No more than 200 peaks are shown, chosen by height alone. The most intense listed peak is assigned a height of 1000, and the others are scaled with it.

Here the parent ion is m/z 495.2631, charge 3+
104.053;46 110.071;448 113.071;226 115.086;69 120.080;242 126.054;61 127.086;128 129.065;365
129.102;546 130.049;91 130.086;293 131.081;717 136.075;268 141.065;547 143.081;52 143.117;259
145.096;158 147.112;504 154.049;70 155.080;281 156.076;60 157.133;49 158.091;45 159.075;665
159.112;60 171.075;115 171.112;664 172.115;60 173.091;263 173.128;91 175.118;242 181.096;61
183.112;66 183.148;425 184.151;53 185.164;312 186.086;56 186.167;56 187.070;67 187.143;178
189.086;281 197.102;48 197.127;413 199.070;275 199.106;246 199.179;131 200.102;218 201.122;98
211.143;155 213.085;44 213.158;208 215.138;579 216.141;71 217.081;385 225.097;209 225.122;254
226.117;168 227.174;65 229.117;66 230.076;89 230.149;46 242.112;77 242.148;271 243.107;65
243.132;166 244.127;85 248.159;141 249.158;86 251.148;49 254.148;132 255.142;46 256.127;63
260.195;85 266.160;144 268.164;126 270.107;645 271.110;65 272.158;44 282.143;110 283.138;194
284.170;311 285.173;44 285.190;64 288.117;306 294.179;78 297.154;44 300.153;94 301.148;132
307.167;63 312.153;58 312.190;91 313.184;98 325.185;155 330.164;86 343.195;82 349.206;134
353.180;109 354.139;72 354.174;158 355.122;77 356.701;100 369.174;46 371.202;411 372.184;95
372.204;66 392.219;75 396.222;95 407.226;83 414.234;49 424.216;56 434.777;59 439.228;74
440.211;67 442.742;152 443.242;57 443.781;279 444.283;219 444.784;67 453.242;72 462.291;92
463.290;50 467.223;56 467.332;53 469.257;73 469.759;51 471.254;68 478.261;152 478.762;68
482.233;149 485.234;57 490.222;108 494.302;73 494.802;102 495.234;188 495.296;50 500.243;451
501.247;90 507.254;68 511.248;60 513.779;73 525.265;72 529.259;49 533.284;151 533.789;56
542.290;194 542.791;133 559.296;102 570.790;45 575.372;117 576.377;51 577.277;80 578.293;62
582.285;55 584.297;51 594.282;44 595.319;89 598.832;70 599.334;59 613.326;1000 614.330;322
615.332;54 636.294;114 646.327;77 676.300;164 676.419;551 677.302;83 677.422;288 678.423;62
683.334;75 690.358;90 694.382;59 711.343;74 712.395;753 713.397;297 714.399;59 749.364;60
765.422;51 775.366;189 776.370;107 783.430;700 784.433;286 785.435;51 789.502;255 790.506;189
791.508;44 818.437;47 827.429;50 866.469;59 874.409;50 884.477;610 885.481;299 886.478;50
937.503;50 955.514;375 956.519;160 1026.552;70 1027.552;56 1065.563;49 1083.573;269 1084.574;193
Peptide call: ASELGAATAVIESHK [0.99]
Mods: none | Elemental formula: C63H106N18O23 | Mass error: -0.2 ppm | Cleavages seen: 13 of 14 | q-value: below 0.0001 | Source protein: Glutathione reductase (GSR, A0A671XW88) | Residues: 95-109 | Neutral mass: 1482.767 Da | Stretches of unproven order: A1-S2
Annotation: H immonium at 110.071, internal AA-CO at 115.086, internal GA at 129.065, y1-H2O+ at 129.102, y1-NH3+ at 130.086, a2+ at 131.081, b2-H2O+ at 141.065, internal AA at 143.081, internal LG-CO at 143.117, internal AT-CO at 145.096, y1+ at 147.112, internal AT-H2O at 155.080, b2+ at 159.075, internal LG at 171.112, internal LG isotope at 172.115, internal AT at 173.091, internal VI-CO at 185.164, internal VI-CO isotope at 186.167, internal SE-CO at 189.086, internal SH-CO at 197.102, internal SE-H2O at 199.070, internal GAA at 200.102, internal VI at 213.158, internal EL-CO at 215.138, internal EL-CO isotope at 216.141, internal SE at 217.081, internal SH at 225.097, internal EL-H2O at 225.122, internal AAT-H2O at 226.117, y4-NH3++ at 242.112, internal LGA at 242.148, internal EL at 243.132, internal AAT at 244.127, internal TAV-H2O at 254.148, y2-H2O+ at 266.160, b3-H2O+ at 270.107, b3-H2O+ isotope at 271.110, internal TAV at 272.158, internal ELG-H2O at 282.143, y2+ at 284.170, y2+ isotope at 285.173, b3+ at 288.117, internal ELG at 300.153, internal GAAT at 301.148, y5++ at 307.167, internal SEL-H2O at 312.153, internal LGAA at 313.184, internal SEL at 330.164, internal ATAV at 343.195, internal ESH at 354.139, y3-NH3+ at 354.174, y6++ at 356.701, y3+ at 371.202, y3+ isotope at 372.204, y7++ at 392.219, b5-H2O+ at 440.211, y8++ at 442.742, y8++ isotope at 443.242, internal IESH at 467.223, y9-H2O++ at 469.257, y9-H2O++ isotope at 469.759, y9++ at 478.261, y9++ isotope at 478.762, y4-H2O+ at 482.233, y4+ at 500.243, y4+ isotope at 501.247, b6-H2O+ at 511.248, y10++ at 513.779, b6+ at 529.259, y11-H2O++ at 533.284, y11-H2O++ isotope at 533.789, y11++ at 542.290, y11++ isotope at 542.791, b7-H2O+ at 582.285, y5-H2O+ at 595.319, y12++ at 598.832, y12++ isotope at 599.334, y5+ at 613.326, y5+ isotope at 614.330, y5+ 2nd isotope at 615.332, b8-H2O+ at 683.334, y6-H2O+ at 694.382, y6+ at 712.395, y6+ isotope at 713.397, y6+ 2nd isotope at 714.399, y7-H2O+ at 765.422, y7+ at 783.430, y7+ isotope at 784.433, y7+ 2nd isotope at 785.435, y8-H2O+ at 866.469, y8+ at 884.477, y8+ isotope at 885.481, y8+ 2nd isotope at 886.478, y9-H2O+ at 937.503, y9+ at 955.514, y9+ isotope at 956.519, y10+ at 1026.552, y10+ isotope at 1027.552, y11-H2O+ at 1065.563, y11+ at 1083.573, y11+ isotope at 1084.574
Further peaks fit a co-eluting peptide: TPITILTTK (2+), giving b2+ at 199.106, y2+ at 248.159, b3+ at 312.190, y3+ at 349.206, y4+ at 462.291, y5+ at 575.372, y6+ at 676.419, y7+ at 789.502

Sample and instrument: This one is from Sparus aurata. Digestion protease: trypsin. The experiment used Q Exactive as its mass spectrometer.